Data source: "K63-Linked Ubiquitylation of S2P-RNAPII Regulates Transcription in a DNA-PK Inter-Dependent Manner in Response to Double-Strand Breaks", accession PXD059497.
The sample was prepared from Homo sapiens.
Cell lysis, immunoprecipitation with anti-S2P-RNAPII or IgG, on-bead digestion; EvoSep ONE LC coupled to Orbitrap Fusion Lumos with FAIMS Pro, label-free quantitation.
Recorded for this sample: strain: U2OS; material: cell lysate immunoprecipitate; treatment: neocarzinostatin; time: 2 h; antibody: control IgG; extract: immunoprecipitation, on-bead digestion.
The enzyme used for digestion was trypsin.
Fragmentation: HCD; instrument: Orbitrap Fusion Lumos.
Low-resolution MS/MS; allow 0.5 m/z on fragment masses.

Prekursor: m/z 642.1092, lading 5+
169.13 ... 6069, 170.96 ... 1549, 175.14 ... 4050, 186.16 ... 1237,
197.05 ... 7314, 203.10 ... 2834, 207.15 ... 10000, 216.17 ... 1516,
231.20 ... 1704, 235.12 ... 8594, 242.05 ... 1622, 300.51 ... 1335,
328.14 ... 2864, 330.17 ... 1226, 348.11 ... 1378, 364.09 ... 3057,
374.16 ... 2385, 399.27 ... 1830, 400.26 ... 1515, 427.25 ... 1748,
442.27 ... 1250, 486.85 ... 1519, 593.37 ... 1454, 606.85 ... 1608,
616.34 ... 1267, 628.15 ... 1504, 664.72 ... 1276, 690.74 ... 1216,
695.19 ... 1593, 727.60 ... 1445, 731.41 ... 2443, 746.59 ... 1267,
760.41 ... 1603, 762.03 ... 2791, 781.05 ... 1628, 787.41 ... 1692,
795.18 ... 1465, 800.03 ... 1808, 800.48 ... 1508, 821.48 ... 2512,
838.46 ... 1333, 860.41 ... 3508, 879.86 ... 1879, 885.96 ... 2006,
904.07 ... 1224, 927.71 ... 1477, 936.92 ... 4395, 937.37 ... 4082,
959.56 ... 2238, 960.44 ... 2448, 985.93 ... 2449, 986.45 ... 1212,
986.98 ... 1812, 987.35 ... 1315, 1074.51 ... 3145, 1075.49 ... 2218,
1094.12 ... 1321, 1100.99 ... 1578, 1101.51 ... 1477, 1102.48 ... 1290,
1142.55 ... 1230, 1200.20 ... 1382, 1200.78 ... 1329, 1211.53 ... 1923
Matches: {"SFISMEVPVM[+15.9949]VVNGKDDMHDVEDELAKR": "50%", "SFISM[+15.9949]EVPVMVVNGKDDMHDVEDELAKR": "50%"}
Source protein: Gamma-adducin (ADD3, Q9UEY8); Species: Homo sapiens; Observed mass: 3205.510 Da
Labelled peaks for the first candidate: 175.14 is y1+; 207.15 is a2+; 235.12 is b2+; 330.17 is b3-H2O+; 348.11 is b3+; 374.16 is y3+; 616.34 is y5+; 731.41 is y6+; 860.41 is y7+; 879.86 is y15++; 936.92 is y16++; 959.56 is y8+; 985.93 is y17++; 1074.51 is y9+; 1075.49 is y9+ 13C; 1211.53 is y10+